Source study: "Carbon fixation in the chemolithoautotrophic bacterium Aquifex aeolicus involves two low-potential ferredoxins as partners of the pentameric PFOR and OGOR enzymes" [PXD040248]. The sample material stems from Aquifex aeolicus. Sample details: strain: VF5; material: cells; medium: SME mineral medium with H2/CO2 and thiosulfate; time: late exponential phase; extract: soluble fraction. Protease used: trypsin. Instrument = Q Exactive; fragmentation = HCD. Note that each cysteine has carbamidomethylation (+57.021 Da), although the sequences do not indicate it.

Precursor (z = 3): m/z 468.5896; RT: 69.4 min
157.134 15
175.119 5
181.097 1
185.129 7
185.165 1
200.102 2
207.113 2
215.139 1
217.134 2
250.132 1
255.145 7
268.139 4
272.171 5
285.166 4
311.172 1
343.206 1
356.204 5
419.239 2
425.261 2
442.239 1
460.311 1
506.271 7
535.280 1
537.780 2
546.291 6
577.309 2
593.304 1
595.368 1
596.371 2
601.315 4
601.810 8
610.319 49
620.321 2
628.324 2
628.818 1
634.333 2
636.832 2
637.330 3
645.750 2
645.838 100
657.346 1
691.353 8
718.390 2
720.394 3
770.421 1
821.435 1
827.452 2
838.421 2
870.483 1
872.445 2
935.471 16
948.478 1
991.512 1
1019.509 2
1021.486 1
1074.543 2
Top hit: IAQRPFGGASFPR, probability 99%
Cleavages seen: 12 of 12
Residues the ladder does not order: none
Labelled peaks:
mz,ion
157.134,a2
175.119,y1
185.129,b2
200.102,int(AQ)
255.145,y2-17
272.171,y2
285.166,int(QR)
356.204,int(AQR)
419.239,y3
506.271,y4
537.780,y10-17^2
546.291,y10^2
577.309,y5
601.315,y11-18^2
601.810,y11-17^2
610.319,y11^2
634.333,y6
636.832,y12-18^2
637.330,y12-17^2
645.838,y12^2
691.353,y7
827.452,b8
838.421,y8
935.471,y9
1074.543,y10-17